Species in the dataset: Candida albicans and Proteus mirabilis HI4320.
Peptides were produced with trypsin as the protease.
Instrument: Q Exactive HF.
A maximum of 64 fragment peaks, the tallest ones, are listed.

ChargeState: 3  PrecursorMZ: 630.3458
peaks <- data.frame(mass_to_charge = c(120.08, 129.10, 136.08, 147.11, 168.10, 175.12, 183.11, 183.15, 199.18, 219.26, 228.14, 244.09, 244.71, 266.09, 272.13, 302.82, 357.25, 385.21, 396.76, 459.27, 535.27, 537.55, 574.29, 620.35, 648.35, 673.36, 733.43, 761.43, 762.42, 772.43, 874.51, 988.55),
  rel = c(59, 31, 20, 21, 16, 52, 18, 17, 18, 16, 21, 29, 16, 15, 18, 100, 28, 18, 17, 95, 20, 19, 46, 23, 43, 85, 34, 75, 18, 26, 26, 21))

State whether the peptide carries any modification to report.
Negative.

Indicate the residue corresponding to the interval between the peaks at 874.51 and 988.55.
With a residue mass of 114.04, asparagine (N) matches the gap of 114.04.

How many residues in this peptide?
Residue count: 16.

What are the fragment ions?
  459.27 y4+
  673.36 y6+
  761.43 b6+
  175.12 y1+
  574.29 y5+
  648.35 b5+
  733.43 a6+
  244.09 NE internal
  772.43 y7+
  874.51 b7+
  620.35 a5+
  988.55 b8+
  228.14 LN internal
  535.27 b4+
  136.08 imm. Y
  272.13 y2-NH3+

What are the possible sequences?
RYNTLLLNEVVDGLNR
Est. probability: 0.99

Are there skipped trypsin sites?
1, C-terminal to R1.

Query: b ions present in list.
b4, b5, b6, b7 and b8.

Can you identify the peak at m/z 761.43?
m/z 761.43: b6+, the first 6 residues (RYNTLL), charge 1+.

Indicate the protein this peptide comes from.
Outer membrane protein assembly factor BamC (nlpB, B4EY77, Proteus mirabilis), residues 197 to 212.